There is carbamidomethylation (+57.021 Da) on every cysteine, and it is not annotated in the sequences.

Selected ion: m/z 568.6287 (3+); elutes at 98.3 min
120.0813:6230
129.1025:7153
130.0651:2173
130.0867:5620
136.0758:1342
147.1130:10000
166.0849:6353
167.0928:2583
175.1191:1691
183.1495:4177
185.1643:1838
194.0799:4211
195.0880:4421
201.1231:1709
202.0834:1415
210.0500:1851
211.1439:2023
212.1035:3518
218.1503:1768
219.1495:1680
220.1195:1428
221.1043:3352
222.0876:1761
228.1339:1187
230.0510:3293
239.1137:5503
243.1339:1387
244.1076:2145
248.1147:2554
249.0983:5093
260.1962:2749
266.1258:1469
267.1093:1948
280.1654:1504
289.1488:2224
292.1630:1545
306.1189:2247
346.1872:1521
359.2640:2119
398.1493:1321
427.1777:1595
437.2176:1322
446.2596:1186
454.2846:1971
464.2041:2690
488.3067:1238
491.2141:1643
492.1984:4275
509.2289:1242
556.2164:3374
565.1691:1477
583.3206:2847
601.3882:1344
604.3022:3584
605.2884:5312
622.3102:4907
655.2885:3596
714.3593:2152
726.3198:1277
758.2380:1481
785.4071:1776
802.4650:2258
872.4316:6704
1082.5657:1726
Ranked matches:
- QHGWLPISAMHEVAK - 99%
Elemental formula: C77H118N22O20S
Calculated monoisotopic mass: 1702.8613 Da
Explained intensity: 45%
Bonds covered: 10 of 14
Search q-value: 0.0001
Taxon: Caenorhabditis elegans
Measured neutral mass: 1702.864 Da
Order not fixed by the main ion series: Q1-H2, G3-W4, P6-I7, E12-V13
Identified fragments: y1-H2O at 129.10, y1-NH3 at 130.09, y1 at 147.11, y2-NH3 at 201.12, y2 at 218.15, b2-H2O at 248.11, b2-NH3 at 249.10, b2 at 266.13, y5(2+) at 292.16, b3-NH3 at 306.12, int(MHE) at 398.15, int(SAMH) at 427.18, int(HEVA) at 437.22, y4 at 446.26, b4-H2O at 491.21, b4-NH3 at 492.20, b4 at 509.23, y5 at 583.32, b5-H2O at 604.30, b5-NH3 at 605.29, b5 at 622.31, y6 at 714.36, y7 at 785.41, y8 at 872.43, y10 at 1082.57

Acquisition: Species listed for the study: Caenorhabditis elegans and Homo sapiens. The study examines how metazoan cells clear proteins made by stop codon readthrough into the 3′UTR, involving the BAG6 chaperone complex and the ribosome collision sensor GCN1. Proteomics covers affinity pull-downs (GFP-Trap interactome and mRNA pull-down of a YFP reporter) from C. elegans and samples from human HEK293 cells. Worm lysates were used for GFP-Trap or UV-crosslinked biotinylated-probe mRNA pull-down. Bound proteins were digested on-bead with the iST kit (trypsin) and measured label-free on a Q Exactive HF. Digestion enzyme: trypsin. MS instrument: Q Exactive HF | fragmentation: HCD.